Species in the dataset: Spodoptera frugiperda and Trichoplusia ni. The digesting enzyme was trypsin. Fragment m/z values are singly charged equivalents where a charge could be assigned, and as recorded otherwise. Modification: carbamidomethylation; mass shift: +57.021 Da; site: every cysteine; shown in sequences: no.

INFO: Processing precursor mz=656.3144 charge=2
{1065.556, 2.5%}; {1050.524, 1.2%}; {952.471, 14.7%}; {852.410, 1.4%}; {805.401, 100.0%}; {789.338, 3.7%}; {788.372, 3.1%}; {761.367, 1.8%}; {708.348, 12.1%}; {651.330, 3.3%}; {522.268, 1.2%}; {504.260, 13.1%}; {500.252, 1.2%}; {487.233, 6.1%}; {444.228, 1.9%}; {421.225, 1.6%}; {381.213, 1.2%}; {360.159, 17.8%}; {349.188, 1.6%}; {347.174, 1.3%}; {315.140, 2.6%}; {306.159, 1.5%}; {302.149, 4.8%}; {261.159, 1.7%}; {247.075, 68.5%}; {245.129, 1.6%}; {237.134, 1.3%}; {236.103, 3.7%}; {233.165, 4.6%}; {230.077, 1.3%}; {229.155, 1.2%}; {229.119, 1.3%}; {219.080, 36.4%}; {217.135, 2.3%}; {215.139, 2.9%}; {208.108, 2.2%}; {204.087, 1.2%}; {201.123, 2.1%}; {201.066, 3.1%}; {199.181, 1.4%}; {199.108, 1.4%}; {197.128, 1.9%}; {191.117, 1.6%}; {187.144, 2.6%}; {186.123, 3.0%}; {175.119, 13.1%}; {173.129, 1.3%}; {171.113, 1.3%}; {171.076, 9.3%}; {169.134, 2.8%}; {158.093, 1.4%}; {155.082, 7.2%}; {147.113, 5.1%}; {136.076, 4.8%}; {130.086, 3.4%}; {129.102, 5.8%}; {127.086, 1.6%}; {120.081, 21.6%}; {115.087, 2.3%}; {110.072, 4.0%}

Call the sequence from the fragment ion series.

The precursor m/z of 656.3144 at charge 2+ translates to a neutral mass of 1310.614 Da.

In the y series, reading runs from the C-terminus and begins at water plus a proton (19.018):
y1 175.119: +156.101 = R
y2 306.159: +131.040 = M
y4 504.260: +198.101 = a gap (could be P + T, in either order)
y5 651.330: +147.070 = F
y6 708.348: +57.018 = G
y7 805.401: +97.053 = P
y8 952.471: +147.070 = F
y9 1065.556: +113.085 = L/I
MH+ exceeds the last y ion by 246.07, corresponding to a gap (could be D + M, in either order)

b ladder, starting at 1.007 for a proton, read from the N-terminus:
b2 247.075: +246.068 = a gap (could be D + M, in either order)
b3 360.159: +113.084 = L/I

Reading, N- to C-terminus: <246.068>LFPGF<198.101>MR (unresolved stretches are given as masses). Read L as L or I.

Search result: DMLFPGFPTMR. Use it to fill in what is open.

DM accounts for the 246.068 gap (calc. 246.067).
PT accounts for the 198.101 gap (calc. 198.100).
Its calculated mass is 1310.615 Da, and the precursor gives 1310.614.

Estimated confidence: very strong, 99%
Peak assignments: 120.081 = Imm-F; 127.086 = internal-PG-CO; 155.082 = internal-PG; 158.093 = y(1)-NH3; 171.113 = internal-PT-CO; 175.119 = y(1); 199.108 = internal-PT; 217.135 = internal-FP-CO; 219.080 = a(2); 233.165 = internal-LF-CO; 245.129 = internal-FP; 247.075 = b(2); 261.159 = internal-LF; 302.149 = internal-FPG; 306.159 = y(2); 360.159 = b(3); 487.233 = y(4)-NH3; 500.252 = internal-PGFPT; 504.260 = y(4); 651.330 = y(5); 708.348 = y(6); 788.372 = y(7)-NH3; 805.401 = y(7); 952.471 = y(8); 1065.556 = y(9)